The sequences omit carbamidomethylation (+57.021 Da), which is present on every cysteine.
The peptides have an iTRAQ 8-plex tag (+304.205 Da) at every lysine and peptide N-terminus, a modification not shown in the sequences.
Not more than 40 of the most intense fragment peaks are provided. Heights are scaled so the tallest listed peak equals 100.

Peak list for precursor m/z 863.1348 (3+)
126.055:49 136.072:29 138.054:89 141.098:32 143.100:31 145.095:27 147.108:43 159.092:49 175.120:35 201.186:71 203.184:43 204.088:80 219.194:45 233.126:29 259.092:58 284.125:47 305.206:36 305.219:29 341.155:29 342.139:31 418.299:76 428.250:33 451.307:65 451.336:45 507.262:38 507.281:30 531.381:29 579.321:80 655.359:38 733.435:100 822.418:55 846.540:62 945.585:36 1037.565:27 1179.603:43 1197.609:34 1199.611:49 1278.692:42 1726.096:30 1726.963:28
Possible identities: {"SDLLLVQSDLYTLQDGFVTR": 0.85}
PTMs: only the fixed ones
Formula: C109[13C]7H187N28[15N]O37
Mass error: -0.9 ppm
Matched intensity: 27%
Bond coverage: 8 of 19
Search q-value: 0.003
Order not shown by the fragments: S1-D2, Q7-L10, Y11-L13, Q14-D15, G16-T19
Fragment annotation: 733.435 is b4; 579.321 is y5; 846.540 is b5; 822.418 is y7; 1199.611 is y10; 507.262 is b2; 945.585 is b6; 175.120 is y1; 428.250 is int LVQS

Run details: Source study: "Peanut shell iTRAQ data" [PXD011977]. Material from Arachis hypogaea was analysed. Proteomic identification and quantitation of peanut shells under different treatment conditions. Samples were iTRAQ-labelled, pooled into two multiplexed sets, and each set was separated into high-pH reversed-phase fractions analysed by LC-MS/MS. The sample: run type: fraction series; material: shell; extract: high-pH reversed-phase peptide fraction; itraq channels: mixed treatment conditions. Proteolytic enzyme: trypsin. Tandem mass spectra were obtained on TripleTOF 5600.